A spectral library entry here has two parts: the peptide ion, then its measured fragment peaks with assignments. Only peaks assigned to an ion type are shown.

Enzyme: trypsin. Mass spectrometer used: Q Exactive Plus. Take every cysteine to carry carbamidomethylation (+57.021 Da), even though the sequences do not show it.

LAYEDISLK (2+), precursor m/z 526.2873
mz:84.0449 ab:2 Imm-E-H2O;
mz:84.0812 ab:4 Imm-K-NH3;
mz:86.0968 ab:100 Imm-L/I;
mz:129.1021 ab:8 y1-H2O;
mz:130.0860 ab:3 y1-NH3;
mz:136.0755 ab:47 Imm-Y;
mz:147.1124 ab:8 y1;
mz:157.1333 ab:52 a2;
mz:173.1285 ab:1 int(IS-CO);
mz:185.1282 ab:32 b2;
mz:201.1230 ab:2 int(IS);
mz:207.1124 ab:3 int(AY-CO);
mz:235.1071 ab:2 int(AY);
mz:260.1965 ab:3 y2;
mz:265.1186 ab:6 int(YE-CO);
mz:293.1129 ab:6 int(YE);
mz:347.2280 ab:15 y3;
mz:348.1937 ab:1 b3;
mz:408.1390 ab:6 int(YED);
mz:434.2265 ab:6 y7++;
mz:460.3122 ab:10 y4;
mz:479.1755 ab:2 int(AYED);
mz:521.2200 ab:1 int(YEDI);
mz:575.3384 ab:15 y5;
mz:686.3649 ab:3 y6-H2O;
mz:704.3810 ab:20 y6;
mz:867.4435 ab:54 y7;
mz:938.4805 ab:26 y8
How sure: 99%

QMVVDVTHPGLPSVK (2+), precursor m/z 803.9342
mz:129.1024 ab:13 y1-H2O;
mz:130.0858 ab:8 y1-NH3;
mz:147.1127 ab:12 y1;
mz:232.1110 ab:20 a2;
mz:242.0961 ab:12 b2-H2O;
mz:260.1057 ab:43 b2;
mz:298.1390 ab:21 int(DVT-H2O);
mz:316.1498 ab:26 int(DVT);
mz:341.1632 ab:12 b3-H2O;
mz:342.1466 ab:22 b3-NH3;
mz:359.1743 ab:39 b3;
mz:412.2503 ab:6 y4-H2O;
mz:430.2651 ab:49 y4;
mz:440.2305 ab:8 b4-H2O;
mz:441.2169 ab:7 b4-NH3;
mz:555.2601 ab:14 b5-H2O;
mz:556.2433 ab:13 b5-NH3;
mz:573.2713 ab:8 b5;
mz:575.3138 ab:7 y11++;
mz:600.3696 ab:6 y6;
mz:624.8498 ab:11 y12++;
mz:672.3369 ab:7 b6;
mz:697.4229 ab:88 y7;
mz:756.3625 ab:6 b7-NH3;
mz:794.9274 ab:57 precursor-H2O++;
mz:795.4250 ab:100 precursor-NH3++;
mz:834.4855 ab:23 y8;
mz:892.4308 ab:11 b8-H2O;
mz:893.4171 ab:12 b8-NH3;
mz:910.4518 ab:9 b8;
mz:935.5302 ab:37 y9;
mz:1149.6237 ab:52 y11;
mz:1160.5803 ab:12 b11-NH3;
mz:1177.5948 ab:8 b11;
mz:1248.6940 ab:48 y12;
mz:1347.7572 ab:25 y13
How sure: 99%

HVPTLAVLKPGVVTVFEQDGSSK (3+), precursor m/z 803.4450
mz:181.0970 ab:1 int(PT-H2O);
mz:199.1075 ab:4 int(PT);
mz:209.1392 ab:100 a2;
mz:234.1440 ab:3 y2;
mz:237.1340 ab:100 b2;
mz:242.1860 ab:4 int(LK);
mz:254.1493 ab:4 int(PGV);
mz:284.1966 ab:4 int(LAV);
mz:294.1797 ab:5 int(PTL-H2O);
mz:312.1915 ab:4 int(PTL);
mz:353.2160 ab:3 int(PGVV);
mz:378.1964 ab:9 y4;
mz:383.2277 ab:16 int(PTLA);
mz:397.2778 ab:1 int(LAVL);
mz:482.2962 ab:24 int(PTLAV);
mz:493.2233 ab:3 y5;
mz:595.3801 ab:20 int(PTLAVL);
mz:619.3590 ab:5 b6;
mz:621.2810 ab:4 y6;
mz:718.4200 ab:6 b7;
mz:725.3649 ab:5 y14++;
mz:750.3273 ab:5 y7;
mz:789.4141 ab:3 y15++;
mz:789.9095 ab:3 y15++ 13C;
mz:831.5103 ab:9 b8;
mz:897.3937 ab:12 y8;
mz:931.0015 ab:3 y18++;
mz:959.6075 ab:1 b9;
mz:996.4676 ab:4 y9;
mz:1077.5911 ab:3 y21-H2O++;
mz:1078.0947 ab:6 y21-NH3++;
mz:1086.5980 ab:61 y21++;
mz:1097.5076 ab:11 y10;
mz:1136.1255 ab:3 y22++;
mz:1196.5889 ab:7 y11;
mz:1352.6755 ab:4 y13;
mz:1431.6975 ab:2 y14-H2O;
mz:1449.7202 ab:60 y14;
mz:1577.8199 ab:10 y15;
mz:1690.8961 ab:5 y16;
mz:1691.8862 ab:7 y16 13C;
mz:1789.9874 ab:1 y17
How sure: 99%

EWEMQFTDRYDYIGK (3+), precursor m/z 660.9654
mz:147.1125 ab:32 y1;
mz:159.0914 ab:18 Imm-W;
mz:171.1124 ab:13 int(IG);
mz:186.1232 ab:26 y2-H2O;
mz:204.1339 ab:100 y2;
mz:260.1056 ab:15 int(MQ);
mz:288.1335 ab:34 a2;
mz:298.1178 ab:98 b2-H2O;
mz:316.1288 ab:15 b2;
mz:317.2174 ab:18 y3;
mz:427.1613 ab:51 b3-H2O;
mz:457.7410 ab:5 y7++;
mz:480.2800 ab:21 y4;
mz:565.7790 ab:33 y9++;
mz:639.3100 ab:76 y10++;
mz:694.3345 ab:14 y11-H2O++;
mz:694.8295 ab:47 y11-NH3++;
mz:703.3405 ab:54 y11++;
mz:768.8587 ab:71 y12++;
mz:824.3781 ab:16 y13-H2O++;
mz:824.8781 ab:26 y13-H2O++ 13C;
mz:833.3820 ab:58 y13++;
mz:914.4625 ab:11 y7;
mz:1130.5402 ab:14 y9;
mz:1277.6180 ab:15 y10
How sure: 99%

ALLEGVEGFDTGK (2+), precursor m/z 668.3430
mz:102.0553 ab:3 Imm-E;
mz:120.0806 ab:11 Imm-F;
mz:129.1023 ab:17 y1-H2O;
mz:130.0861 ab:4 y1-NH3;
mz:147.1123 ab:8 y1;
mz:157.1333 ab:62 a2;
mz:185.1282 ab:95 b2;
mz:199.1803 ab:14 int(LL-CO);
mz:204.1329 ab:11 y2;
mz:215.1388 ab:26 int(LE-CO);
mz:227.1749 ab:13 int(LL);
mz:243.1335 ab:38 int(LE);
mz:286.1394 ab:2 int(EGV);
mz:298.2118 ab:28 b3;
mz:300.1551 ab:10 int(LEG);
mz:305.1811 ab:27 y3;
mz:356.2187 ab:2 int(LLE);
mz:420.2076 ab:19 y4;
mz:427.2541 ab:6 b4;
mz:449.1690 ab:2 int(EGFD);
mz:555.3478 ab:4 a6;
mz:567.2781 ab:10 y5;
mz:576.2825 ab:6 y11++;
mz:583.3442 ab:2 b6;
mz:624.2978 ab:42 y6;
mz:735.3243 ab:10 y7-H2O;
mz:753.3394 ab:55 y7;
mz:852.4095 ab:18 y8;
mz:891.4246 ab:4 y9-H2O;
mz:909.4293 ab:100 y9;
mz:1020.4618 ab:14 y10-H2O;
mz:1038.4736 ab:66 y10;
mz:1151.5562 ab:30 y11
How sure: 99%

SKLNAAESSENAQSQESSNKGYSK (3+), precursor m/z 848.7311
mz:198.0877 ab:13 int(QS-H2O);
mz:198.1237 ab:15 b2-H2O;
mz:216.0984 ab:10 int(QS);
mz:216.1348 ab:93 b2;
mz:234.1447 ab:33 y2;
mz:311.2079 ab:27 b3-H2O;
mz:329.2176 ab:36 b3;
mz:435.7200 ab:13 y8++;
mz:443.2630 ab:10 b4;
mz:454.2313 ab:47 y4;
mz:500.2423 ab:10 y9++;
mz:514.2980 ab:16 b5;
mz:585.3408 ab:14 b6;
mz:601.7875 ab:30 b12++;
mz:607.7845 ab:17 y11++;
mz:662.8047 ab:10 y12-H2O++;
mz:696.3718 ab:26 y6;
mz:714.3821 ab:12 b7;
mz:764.3533 ab:28 y14++;
mz:783.4086 ab:25 y7;
mz:842.7285 ab:25 precursor-H2O+++;
mz:843.0628 ab:51 precursor-NH3+++;
mz:870.4311 ab:50 y8;
mz:915.9067 ab:45 y17++;
mz:980.4341 ab:26 y18++;
mz:980.9348 ab:42 y18++ 13C;
mz:981.4506 ab:41 y9-H2O;
mz:999.4748 ab:73 y9;
mz:1015.9556 ab:61 y19++;
mz:1017.4674 ab:28 b10;
mz:1051.4690 ab:57 y20++;
mz:1108.4841 ab:46 y21++;
mz:1108.9908 ab:93 y21++ 13C;
mz:1127.5476 ab:24 y10;
mz:1156.0388 ab:15 b22++;
mz:1156.5138 ab:12 y22-NH3++;
mz:1165.0258 ab:100 y22++;
mz:1196.5453 ab:92 y11-H2O;
mz:1202.5662 ab:31 b12;
mz:1214.5692 ab:85 y11;
mz:1325.6036 ab:14 y12-NH3;
mz:1342.6233 ab:14 y12;
mz:1413.6576 ab:13 y13
How sure: 99%